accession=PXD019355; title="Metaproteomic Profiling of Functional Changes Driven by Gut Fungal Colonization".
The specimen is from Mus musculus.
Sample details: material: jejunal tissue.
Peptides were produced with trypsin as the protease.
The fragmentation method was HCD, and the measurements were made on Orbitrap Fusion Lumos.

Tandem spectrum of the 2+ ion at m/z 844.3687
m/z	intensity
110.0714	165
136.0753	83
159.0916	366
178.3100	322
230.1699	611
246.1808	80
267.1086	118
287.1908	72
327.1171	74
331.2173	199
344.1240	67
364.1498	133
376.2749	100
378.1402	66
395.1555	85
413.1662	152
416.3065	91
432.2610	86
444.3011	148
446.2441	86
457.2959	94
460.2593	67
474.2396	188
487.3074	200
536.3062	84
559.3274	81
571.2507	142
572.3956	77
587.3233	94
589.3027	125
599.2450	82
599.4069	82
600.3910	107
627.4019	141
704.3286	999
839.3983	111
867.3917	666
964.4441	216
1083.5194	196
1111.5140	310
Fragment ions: [(110.0714, "Imm-H"), (136.0753, "Imm-Y"), (230.1699, "cleaved tag"), (267.1086, "internal-HE"), (331.2173, "b1"), (432.2610, "a2"), (460.2593, "b2"), (589.3027, "b3"), (704.3286, "b4"), (839.3983, "a5"), (867.3917, "b5"), (964.4441, "b6"), (1083.5194, "a7"), (1111.5140, "b7")]
Rank 1: (+229.16)-TEEDYPFHEEY (0.99)
Mods: a TMT 6/10/11-plex tag on the N-terminus
Calculated monoisotopic mass: 1686.7252 Da
Precursor error: -1.4 ppm
Explained intensity: 55%
Backbone bonds with an ion: 7 of 10
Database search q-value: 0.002
Source protein: Aldo-keto reductase family 1 member B7 (Akr1b7, P21300)
Residues: 306-316
Protein's organism: Mus musculus
Order not fixed by the main ion series: H8-Y11